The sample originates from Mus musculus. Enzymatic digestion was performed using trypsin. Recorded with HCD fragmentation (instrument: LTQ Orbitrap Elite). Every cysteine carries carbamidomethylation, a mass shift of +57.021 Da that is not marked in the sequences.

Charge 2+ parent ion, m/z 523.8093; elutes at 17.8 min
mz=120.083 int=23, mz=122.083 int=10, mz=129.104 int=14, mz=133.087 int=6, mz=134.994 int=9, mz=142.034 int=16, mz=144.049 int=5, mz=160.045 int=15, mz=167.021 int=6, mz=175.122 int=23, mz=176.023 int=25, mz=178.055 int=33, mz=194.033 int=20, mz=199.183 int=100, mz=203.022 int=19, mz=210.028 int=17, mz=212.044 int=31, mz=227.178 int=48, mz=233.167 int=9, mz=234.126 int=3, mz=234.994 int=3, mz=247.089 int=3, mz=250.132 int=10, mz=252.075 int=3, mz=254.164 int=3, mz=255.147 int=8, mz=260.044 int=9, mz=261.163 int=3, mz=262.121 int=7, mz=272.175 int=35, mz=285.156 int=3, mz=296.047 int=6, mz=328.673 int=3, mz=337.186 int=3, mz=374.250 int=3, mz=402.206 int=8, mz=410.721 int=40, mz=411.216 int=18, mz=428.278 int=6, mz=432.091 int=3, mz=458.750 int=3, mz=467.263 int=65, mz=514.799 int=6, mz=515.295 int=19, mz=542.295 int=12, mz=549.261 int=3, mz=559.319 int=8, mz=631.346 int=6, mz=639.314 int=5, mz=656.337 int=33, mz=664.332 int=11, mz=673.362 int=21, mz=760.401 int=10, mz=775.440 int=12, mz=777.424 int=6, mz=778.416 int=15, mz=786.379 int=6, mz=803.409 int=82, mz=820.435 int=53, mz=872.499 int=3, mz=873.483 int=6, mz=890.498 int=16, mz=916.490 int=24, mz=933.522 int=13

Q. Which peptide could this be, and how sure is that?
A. ILFNMRPR
Estimated confidence: highly likely, 90%
Alternative assignments: nothing close

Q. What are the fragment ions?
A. {"a2": 199.183, "y6-NH3": 803.409, "y7++": 467.263, "y6": 820.435, "b2": 227.178, "y6++": 410.721, "y2": 272.175, "y5-NH3": 656.337, "y7-NH3": 916.490, "F immonium": 120.083, "y1": 175.122, "y5": 673.362, "precursor-NH3++": 515.295, "y7": 933.522, "b6": 775.440, "y4-NH3": 542.295, "internal-LF-CO": 233.167, "y6-NH3++": 402.206, "y4": 559.319, "y2-NH3": 255.147, "internal-FN": 262.121, "y3": 428.278, "precursor-H2O++": 514.799, "y5++": 337.186, "y7-NH3++": 458.750, "b7": 872.499, "y2-H2O": 254.164, "b3": 374.250, "internal-FN-CO": 234.126, "internal-LF": 261.163, "y5-NH3++": 328.673}

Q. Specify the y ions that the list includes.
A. y1, y2, y3, y4, y5, y6 and y7.

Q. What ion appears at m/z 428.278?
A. The peak at m/z 428.278 is assigned to y3, which represents the last 3 residues (RPR), charge 1+.